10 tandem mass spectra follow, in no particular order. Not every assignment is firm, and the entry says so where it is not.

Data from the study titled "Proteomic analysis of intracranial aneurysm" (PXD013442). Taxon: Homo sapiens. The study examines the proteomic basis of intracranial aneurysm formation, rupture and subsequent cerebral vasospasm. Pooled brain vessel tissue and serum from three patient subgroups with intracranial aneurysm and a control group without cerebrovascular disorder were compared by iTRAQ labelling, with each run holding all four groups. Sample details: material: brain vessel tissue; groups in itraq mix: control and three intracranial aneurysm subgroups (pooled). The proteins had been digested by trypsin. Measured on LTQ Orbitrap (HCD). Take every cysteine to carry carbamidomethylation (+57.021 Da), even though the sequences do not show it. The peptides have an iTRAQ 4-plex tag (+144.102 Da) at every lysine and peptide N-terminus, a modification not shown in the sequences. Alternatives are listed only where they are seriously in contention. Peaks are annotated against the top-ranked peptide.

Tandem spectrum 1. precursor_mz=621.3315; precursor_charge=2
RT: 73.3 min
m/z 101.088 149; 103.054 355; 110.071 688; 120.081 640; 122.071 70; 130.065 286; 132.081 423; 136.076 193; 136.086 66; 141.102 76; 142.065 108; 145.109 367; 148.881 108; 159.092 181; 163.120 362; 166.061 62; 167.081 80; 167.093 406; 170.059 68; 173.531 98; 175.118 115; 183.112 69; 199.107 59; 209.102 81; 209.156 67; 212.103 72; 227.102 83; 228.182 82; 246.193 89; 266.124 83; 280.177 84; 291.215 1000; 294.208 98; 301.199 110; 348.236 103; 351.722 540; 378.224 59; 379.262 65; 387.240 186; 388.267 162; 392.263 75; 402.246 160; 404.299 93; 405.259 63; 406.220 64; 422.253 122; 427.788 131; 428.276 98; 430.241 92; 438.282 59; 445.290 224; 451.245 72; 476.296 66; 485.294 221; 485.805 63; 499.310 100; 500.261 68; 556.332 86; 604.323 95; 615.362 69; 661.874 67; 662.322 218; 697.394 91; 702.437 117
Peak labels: none made
First choice: no peptide assigned

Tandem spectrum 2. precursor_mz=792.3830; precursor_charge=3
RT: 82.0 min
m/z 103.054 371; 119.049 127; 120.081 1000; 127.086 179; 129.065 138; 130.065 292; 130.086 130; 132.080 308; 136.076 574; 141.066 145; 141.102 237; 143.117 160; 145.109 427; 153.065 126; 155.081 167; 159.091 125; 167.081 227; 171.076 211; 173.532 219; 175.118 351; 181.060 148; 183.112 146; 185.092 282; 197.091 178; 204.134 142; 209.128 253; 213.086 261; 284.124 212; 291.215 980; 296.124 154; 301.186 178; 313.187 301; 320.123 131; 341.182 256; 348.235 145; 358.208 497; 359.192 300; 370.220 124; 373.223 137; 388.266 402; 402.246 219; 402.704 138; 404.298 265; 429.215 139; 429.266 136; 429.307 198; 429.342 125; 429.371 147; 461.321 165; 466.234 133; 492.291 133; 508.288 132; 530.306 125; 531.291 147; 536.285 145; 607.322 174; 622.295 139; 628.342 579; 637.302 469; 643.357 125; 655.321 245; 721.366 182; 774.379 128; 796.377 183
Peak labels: none made
First choice: unknown

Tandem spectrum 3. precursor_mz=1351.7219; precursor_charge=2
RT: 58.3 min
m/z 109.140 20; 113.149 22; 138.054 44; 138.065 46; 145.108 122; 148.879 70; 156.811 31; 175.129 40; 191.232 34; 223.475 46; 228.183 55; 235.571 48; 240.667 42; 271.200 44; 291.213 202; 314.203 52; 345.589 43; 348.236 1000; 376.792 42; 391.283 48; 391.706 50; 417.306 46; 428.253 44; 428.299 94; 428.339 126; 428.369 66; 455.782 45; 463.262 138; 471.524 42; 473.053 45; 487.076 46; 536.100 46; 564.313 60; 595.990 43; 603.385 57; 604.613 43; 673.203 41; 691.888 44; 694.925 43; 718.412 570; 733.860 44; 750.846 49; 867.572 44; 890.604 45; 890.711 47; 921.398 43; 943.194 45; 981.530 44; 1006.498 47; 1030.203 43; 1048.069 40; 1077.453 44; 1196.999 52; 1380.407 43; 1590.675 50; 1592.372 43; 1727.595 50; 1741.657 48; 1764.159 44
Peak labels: 291.213 -> y1 +K | 348.236 -> y2 +G | 463.262 -> y3 +D | 564.313 -> y4 +T | 417.306 -> b1 +K | 603.385 -> b2 +W | 718.412 -> b3 +D | 145.108 -> cleaved tag
First choice: KWDPYKQGFGNVATNTDGK 0.90
Monoisotopic mass: 2701.4311 Da | Intensity explained: 48% | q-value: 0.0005 | Protein match: Fibrinogen beta chain (FGB, P02675) | Position in protein: 295-313

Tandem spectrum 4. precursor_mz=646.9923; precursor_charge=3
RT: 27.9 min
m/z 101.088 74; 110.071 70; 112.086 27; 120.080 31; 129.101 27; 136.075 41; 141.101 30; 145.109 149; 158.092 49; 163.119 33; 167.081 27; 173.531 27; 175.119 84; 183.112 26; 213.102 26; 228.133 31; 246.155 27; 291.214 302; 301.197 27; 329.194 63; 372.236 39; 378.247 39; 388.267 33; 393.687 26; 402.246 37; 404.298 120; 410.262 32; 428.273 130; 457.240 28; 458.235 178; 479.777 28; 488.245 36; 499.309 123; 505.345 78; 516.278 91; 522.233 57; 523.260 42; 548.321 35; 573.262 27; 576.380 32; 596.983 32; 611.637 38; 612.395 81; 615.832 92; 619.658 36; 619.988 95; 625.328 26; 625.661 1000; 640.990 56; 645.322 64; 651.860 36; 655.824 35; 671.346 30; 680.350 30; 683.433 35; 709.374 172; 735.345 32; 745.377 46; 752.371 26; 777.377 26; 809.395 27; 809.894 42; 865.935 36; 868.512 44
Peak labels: 175.119 -> y1 +R | 246.155 -> y2 +A | 522.233 -> y4 +EM(+15.99) | 516.278 -> b3 +LEE | 645.322 -> b4 +E | 651.860 -> b9 2+ | 709.374 -> b10 2+ +D | 158.092 -> y1-NH3 | 329.194 -> y3-CH4SO | 458.235 -> y4-CH4SO | 573.262 -> y5-CH4SO | 625.661 -> precursor-CH4SO 3+ | 640.990 -> precursor-H2O 3+ | 112.086 -> immonium R-NH3 | 145.109 -> cleaved tag
First choice: LEEEGQSLKDEM(+15.99)AR 0.90
Monoisotopic mass: 1937.9608 Da | Intensity explained: 46% | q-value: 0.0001 | Protein match: Glial fibrillary acidic protein (GFAP, P14136) | Position in protein: 331-344

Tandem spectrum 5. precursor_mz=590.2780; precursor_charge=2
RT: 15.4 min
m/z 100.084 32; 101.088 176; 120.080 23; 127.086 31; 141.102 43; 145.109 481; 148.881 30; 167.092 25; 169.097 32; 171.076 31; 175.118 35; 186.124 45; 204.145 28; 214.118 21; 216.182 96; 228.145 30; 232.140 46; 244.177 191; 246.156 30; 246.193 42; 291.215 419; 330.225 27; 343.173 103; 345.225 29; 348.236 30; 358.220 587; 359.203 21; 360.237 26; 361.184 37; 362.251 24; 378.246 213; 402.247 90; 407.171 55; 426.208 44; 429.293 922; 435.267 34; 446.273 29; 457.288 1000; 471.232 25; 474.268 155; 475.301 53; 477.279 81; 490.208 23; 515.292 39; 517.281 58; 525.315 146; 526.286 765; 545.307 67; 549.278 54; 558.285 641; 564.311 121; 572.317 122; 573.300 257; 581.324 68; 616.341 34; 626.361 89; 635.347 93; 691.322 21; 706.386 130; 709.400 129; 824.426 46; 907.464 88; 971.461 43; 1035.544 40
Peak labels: 291.215 -> y1 +K | 378.246 -> y2 +S | 525.315 -> y3 +F | 626.361 -> y4 +T | 407.171 -> b2 +M(+15.99)D | 360.237 -> y2-H2O | 709.400 -> y5-CH4SO | 824.426 -> y6-CH4SO | 343.173 -> b2-CH4SO | 490.208 -> b3-CH4SO | 558.285 -> precursor-CH4SO 2+ | 120.080 -> immonium F | 145.109 -> cleaved tag
First choice: M(+15.99)DM(+15.99)TFSK 0.90
Monoisotopic mass: 1178.5555 Da | Intensity explained: 28% | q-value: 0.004 | Protein match: Apolipoprotein B-100 (APOB, P04114) | Position in protein: 1587-1593

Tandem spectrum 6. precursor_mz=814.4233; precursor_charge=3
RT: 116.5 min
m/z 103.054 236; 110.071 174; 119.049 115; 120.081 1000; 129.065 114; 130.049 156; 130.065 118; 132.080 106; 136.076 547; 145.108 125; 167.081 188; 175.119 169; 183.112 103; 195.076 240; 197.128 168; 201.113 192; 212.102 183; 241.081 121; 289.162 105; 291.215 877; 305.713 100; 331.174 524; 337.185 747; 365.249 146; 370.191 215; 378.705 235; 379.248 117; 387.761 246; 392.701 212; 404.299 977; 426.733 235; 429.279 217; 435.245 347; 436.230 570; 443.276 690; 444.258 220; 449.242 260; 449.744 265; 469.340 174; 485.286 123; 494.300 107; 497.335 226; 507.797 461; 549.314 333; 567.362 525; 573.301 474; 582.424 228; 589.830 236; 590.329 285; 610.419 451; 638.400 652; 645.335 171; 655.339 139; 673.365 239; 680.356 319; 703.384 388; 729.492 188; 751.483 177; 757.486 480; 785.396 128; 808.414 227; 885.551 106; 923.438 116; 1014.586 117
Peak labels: 175.119 -> y1 +R | 289.162 -> y2 +N | 436.230 -> y3 +F | 549.314 -> y4 +I | 680.356 -> y5 +M | 808.414 -> y6 +Q | 923.438 -> y7 +D | 497.335 -> b3 +RPV | 610.419 -> b4 +L | 305.713 -> b4 2+ | 757.486 -> b5 +F | 379.248 -> b5 2+ | 885.551 -> b6 +Q | 443.276 -> b6 2+ | 1014.586 -> b7 +E | 507.797 -> b7 2+ | 703.384 -> b10 2+ +YLD | 469.340 -> a3 | 582.424 -> a4 | 729.492 -> a5 | 120.081 -> immonium F | 136.076 -> immonium Y | 145.108 -> cleaved tag
First choice: RPVLFQEYLDIDQMIFNR 0.99
Monoisotopic mass: 2440.2695 Da | Intensity explained: 39% | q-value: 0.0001 | Protein match: Amine oxidase [copper-containing] 3 (AOC3, Q16853) | Position in protein: 169-186

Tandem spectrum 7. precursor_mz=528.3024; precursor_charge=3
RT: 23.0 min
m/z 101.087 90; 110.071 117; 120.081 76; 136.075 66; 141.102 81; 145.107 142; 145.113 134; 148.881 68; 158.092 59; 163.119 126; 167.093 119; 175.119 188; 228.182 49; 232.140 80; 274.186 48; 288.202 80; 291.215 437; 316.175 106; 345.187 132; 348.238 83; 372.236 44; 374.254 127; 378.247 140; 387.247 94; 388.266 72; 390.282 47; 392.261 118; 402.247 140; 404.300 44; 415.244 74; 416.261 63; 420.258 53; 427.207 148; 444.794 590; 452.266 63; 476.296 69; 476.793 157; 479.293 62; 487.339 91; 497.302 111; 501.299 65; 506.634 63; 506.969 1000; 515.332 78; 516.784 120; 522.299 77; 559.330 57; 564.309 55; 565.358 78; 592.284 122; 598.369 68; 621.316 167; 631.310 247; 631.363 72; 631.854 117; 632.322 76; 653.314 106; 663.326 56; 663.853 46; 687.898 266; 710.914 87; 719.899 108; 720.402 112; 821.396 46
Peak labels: 291.215 -> y1 +K | 476.793 -> y5 2+ | 402.247 -> b3 +LGS | 631.310 -> b5 +ND | 452.266 -> b6 2+ +K | 516.784 -> b7 2+ +E | 274.186 -> y1-NH3 | 487.339 -> y3-CH4SO | 444.794 -> y5-CH4SO 2+ | 374.254 -> a3 | 506.969 -> precursor-CH4SO 3+ | 522.299 -> precursor-H2O 3+
First choice: LGSNDKEIM(+15.99)K 0.95
Monoisotopic mass: 1581.8762 Da | Intensity explained: 39% | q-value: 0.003 | Protein match: Tubulointerstitial nephritis antigen-like (TINAGL1, Q9GZM7) | Position in protein: 346-355

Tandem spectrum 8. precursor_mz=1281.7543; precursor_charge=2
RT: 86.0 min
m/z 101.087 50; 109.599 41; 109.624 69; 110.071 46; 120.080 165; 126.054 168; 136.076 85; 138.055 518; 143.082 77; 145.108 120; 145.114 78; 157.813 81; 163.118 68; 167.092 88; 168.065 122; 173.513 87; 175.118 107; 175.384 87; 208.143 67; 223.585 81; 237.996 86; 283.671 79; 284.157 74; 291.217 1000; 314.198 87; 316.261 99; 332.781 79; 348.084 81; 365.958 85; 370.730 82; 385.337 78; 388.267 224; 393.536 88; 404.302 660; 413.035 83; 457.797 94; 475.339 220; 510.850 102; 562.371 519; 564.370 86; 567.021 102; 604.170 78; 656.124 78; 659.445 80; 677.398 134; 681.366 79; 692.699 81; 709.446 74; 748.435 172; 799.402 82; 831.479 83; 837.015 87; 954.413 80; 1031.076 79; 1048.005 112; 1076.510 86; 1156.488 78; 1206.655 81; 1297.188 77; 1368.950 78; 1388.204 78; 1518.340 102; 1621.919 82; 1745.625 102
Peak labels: 291.217 -> y1 +K | 404.302 -> y2 +I | 475.339 -> y3 +A | 562.371 -> y4 +S | 677.398 -> y5 +D | 748.435 -> y6 +A | 659.445 -> b3 +KLE | 831.479 -> b5 +GD
First choice: KLEGDLKDLELQADSAIK 0.85; or LKEGDLKDLELQADSAIK 0.05
Two adjacent residues could be the other way round.
Monoisotopic mass: 2561.4763 Da | Intensity explained: 35% | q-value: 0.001 | Protein match: Myosin-11 (MYH11, P35749) | Position in protein: 1621-1638

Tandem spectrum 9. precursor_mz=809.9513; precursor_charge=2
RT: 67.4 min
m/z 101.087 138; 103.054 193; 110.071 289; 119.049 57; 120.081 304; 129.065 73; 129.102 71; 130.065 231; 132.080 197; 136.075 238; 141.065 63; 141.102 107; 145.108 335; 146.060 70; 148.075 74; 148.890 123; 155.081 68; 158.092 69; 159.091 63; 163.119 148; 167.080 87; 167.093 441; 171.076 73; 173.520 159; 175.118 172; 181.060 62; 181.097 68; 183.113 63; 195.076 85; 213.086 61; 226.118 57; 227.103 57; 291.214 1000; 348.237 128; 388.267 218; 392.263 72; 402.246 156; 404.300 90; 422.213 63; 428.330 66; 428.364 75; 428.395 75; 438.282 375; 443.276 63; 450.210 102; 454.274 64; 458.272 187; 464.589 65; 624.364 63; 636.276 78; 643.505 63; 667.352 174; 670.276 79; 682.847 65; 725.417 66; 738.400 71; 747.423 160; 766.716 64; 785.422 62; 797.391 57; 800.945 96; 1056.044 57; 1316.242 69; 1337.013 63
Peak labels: 291.214 -> y1 +K | 438.282 -> y2 +F | 624.364 -> y3 +W | 725.417 -> y4 +T | 747.423 -> b4 | 800.945 -> precursor-H2O 2+ | 120.081 -> immonium F | 159.091 -> immonium W | 145.108 -> cleaved tag
First choice: TKNDFTWFK 0.99
Monoisotopic mass: 1617.8880 Da | Intensity explained: 29% | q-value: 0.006 | Protein match: Complement factor H (CFH, P08603) | Position in protein: 519-527

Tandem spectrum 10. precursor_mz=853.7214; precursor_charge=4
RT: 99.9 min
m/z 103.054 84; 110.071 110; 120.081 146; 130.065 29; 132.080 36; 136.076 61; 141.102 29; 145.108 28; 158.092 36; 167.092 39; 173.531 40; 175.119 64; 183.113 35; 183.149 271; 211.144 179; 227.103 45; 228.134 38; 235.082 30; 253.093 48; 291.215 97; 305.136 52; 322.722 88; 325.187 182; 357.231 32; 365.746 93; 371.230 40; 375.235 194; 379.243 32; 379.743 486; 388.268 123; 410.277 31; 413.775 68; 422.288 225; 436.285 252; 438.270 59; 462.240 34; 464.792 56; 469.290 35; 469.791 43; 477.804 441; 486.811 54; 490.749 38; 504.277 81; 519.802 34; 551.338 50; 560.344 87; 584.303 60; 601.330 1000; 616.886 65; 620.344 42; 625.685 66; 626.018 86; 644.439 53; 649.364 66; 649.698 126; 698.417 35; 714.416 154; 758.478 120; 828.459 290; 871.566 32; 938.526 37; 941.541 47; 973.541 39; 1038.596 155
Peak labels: 175.119 -> y1 +R | 375.235 -> y3 +SL | 504.277 -> y4 +E | 601.330 -> y5 +P | 714.416 -> y6 +L | 828.459 -> y7 +N | 941.541 -> y8 +L | 1038.596 -> y9 +P | 519.802 -> y9 2+ | 644.439 -> b3 +KLN | 322.722 -> b3 2+ | 758.478 -> b4 +N | 379.743 -> b4 2+ | 871.566 -> b5 +L | 436.285 -> b5 2+ | 486.811 -> b6 2+ +T | 560.344 -> b7 2+ +F | 616.886 -> b8 2+ +L | 698.417 -> b9 2+ +Y | 625.685 -> b13 3+ | 973.541 -> b14 2+ +A | 649.364 -> b14 3+ | 158.092 -> y1-NH3 | 584.303 -> y5-NH3 | 371.230 -> b4-NH3 2+ | 477.804 -> b6-H2O 2+ | 551.338 -> b7-H2O 2+ | 183.149 -> internal PL-CO | 211.144 -> internal PL | 227.103 -> internal PE | 228.134 -> internal LN | 253.093 -> internal DH | 325.187 -> internal PLN | 438.270 -> internal PLNL | 110.071 -> immonium H | 120.081 -> immonium F | 136.076 -> immonium Y | 145.108 -> cleaved tag | 626.018 -> b13 3+ isotope | 649.698 -> b14 3+ isotope
First choice: KLNNLTFLYLDHNALESVPLNLPESLR 0.99
Monoisotopic mass: 3410.8806 Da | Intensity explained: 80% | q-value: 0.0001 | Protein match: Mimecan (OGN, P20774) | Position in protein: 211-237